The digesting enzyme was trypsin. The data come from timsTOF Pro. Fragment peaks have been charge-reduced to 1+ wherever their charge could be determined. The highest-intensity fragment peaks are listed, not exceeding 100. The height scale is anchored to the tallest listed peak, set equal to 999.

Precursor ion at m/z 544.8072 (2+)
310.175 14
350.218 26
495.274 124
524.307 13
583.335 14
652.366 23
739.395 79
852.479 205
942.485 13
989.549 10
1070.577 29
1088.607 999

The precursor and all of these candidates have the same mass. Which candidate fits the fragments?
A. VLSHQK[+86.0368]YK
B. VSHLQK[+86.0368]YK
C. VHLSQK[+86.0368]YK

C: VHLSQK[+86.0368]YK. b and y ions matched in the spectrum: 5 for A, 5 for B and 7 for C.

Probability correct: 0.90
Ions assigned:
y2+ 310.175
y3+ 524.307
y4+ 652.366
y5+ 739.395
y6+ 852.479
y7++ 495.274
b3+ 350.218
precursor+ 1088.607